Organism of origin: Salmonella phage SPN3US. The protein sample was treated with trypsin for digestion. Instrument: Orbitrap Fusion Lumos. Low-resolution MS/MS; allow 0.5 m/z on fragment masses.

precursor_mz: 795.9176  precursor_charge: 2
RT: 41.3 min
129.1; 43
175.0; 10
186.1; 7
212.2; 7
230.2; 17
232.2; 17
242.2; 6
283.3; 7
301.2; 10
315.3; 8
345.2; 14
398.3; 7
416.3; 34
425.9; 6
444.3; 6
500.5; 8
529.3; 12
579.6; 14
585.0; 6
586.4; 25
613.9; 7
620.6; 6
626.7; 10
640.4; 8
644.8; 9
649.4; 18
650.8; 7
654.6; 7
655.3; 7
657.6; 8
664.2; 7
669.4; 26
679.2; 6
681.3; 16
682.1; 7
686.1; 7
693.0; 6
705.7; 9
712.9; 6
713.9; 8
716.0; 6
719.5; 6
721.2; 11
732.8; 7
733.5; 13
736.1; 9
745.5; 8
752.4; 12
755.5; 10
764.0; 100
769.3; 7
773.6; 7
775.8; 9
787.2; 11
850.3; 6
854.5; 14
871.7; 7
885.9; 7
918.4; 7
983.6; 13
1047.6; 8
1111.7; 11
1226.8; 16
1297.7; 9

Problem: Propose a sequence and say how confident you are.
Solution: TKADQEK(cam)M(ox)GLALGR (strong)

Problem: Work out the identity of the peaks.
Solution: {"y4 or b4": 416.3, "y6": 586.4, "b2": 230.2, "y2": 232.2, "y12^2": 681.3, "y3": 345.2, "y7": 733.5, "y5": 529.3, "p-H2O^2": 787.2, "y1": 175.0, "b3": 301.2, "y9": 1047.6, "y13^2": 745.5, "b6-H2O": 655.3, "y8": 918.4, "b2-H2O": 212.2, "b3-H2O": 283.3}

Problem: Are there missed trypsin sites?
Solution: No cut occurred after K2, so the count is 1.

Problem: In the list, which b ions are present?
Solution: b2 and b3.

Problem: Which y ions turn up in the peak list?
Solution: y1, y2, y3, y5, y6, y7, y8, y9, y12 and y13.

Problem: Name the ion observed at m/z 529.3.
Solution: m/z: 529.3 | Ion: y5 | Description: the last 5 residues (LALGR), charge 1+